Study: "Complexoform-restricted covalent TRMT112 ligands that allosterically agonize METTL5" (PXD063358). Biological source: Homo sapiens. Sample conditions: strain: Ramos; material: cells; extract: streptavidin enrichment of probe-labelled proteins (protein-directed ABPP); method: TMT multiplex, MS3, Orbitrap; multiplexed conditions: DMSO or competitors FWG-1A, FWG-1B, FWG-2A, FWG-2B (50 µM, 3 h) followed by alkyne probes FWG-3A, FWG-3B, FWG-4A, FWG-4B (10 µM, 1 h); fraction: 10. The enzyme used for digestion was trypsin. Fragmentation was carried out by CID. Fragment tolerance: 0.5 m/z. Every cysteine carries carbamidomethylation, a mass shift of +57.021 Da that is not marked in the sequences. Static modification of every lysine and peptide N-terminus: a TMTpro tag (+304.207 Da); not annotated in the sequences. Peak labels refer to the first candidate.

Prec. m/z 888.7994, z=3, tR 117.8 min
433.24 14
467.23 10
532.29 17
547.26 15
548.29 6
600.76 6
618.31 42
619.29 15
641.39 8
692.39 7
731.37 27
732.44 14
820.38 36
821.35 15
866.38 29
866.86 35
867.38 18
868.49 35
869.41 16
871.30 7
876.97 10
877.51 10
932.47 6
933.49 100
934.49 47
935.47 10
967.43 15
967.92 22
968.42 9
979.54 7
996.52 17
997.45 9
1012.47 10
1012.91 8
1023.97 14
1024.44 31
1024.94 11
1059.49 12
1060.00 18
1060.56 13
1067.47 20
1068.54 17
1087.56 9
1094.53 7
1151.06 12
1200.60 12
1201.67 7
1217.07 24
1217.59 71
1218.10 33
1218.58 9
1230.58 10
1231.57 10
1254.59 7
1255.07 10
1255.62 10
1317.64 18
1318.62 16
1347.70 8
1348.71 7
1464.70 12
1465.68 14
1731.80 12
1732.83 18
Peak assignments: 433.24 is b1; 467.23 is b5^2+; 532.29 is b2; 547.26 is y5; 548.29 is y5 13C; 600.76 is b8^2+; 618.31 is y6; 619.29 is y6 13C; 692.39 is b3; 731.37 is y7; 732.44 is y7 13C; 820.38 is b4; 821.35 is b4 13C; 866.86 is y16^2+; 868.49 is y8; 869.41 is y8 13C; 933.49 is b5; 934.49 is b5 13C; 967.92 is b14^2+; 979.54 is y9-NH3; 996.52 is y9; 997.45 is y9 13C; 1012.47 is b6-H2O; 1024.44 is b15^2+; 1060.00 is b16^2+; 1067.47 is y10 or y19^2+; 1087.56 is b7; 1151.06 is b18-NH3^2+ or b18-H2O^2+; 1200.60 is b8; 1201.67 is b8 13C; 1217.59 is b19^2+; 1230.58 is y11; 1231.57 is y11 13C; 1317.64 is y12; 1318.62 is y12 13C; 1347.70 is b9; 1348.71 is b9 13C; 1464.70 is y13; 1465.68 is y13 13C; 1731.80 is y16
Proposed peptides:
#1 QVCQLPGLFSYAQHIASIDGR, 99%
Share of listed intensity explained: 72%
From protein: Mitochondrial carrier homolog 2 (MTCH2, Q9Y6C9)
Residues: 47-67